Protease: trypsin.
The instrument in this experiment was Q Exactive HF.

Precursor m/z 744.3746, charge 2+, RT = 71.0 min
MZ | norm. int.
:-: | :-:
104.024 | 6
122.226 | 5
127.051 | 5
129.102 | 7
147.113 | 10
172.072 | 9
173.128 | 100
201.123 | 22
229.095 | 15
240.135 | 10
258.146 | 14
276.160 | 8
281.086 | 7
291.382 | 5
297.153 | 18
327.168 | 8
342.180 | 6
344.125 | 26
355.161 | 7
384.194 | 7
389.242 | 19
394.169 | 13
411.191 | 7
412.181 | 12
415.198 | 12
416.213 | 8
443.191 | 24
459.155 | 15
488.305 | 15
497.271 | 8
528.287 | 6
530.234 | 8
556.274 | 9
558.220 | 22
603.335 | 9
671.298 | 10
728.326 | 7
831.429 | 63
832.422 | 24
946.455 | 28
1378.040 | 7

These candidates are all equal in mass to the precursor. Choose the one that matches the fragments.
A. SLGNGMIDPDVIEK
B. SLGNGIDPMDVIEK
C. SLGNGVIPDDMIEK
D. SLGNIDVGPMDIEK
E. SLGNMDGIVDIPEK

Choose B, SLGNGIDPMDVIEK. Matched ions (b and y): 7 for A, 10 for B, 6 for C, 5 for D and 4 for E.

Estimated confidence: very high, 99%
Assignments: 173.128 -> a_2, 831.429 -> y_7, 946.455 -> y_8, 344.125 -> DPM internal, 201.123 -> b_2, 389.242 -> y_3, 488.305 -> y_4, 459.155 -> DPMD internal, 229.095 -> GNG internal, 258.146 -> b_3, 412.181 -> b_5-NH3, 240.135 -> b_3-H2O, 147.113 -> y_1, 603.335 -> y_5, 172.072 -> GN internal, 416.213 -> y_7++, 276.160 -> y_2, 355.161 -> b_4-NH3, 129.102 -> y_1-H2O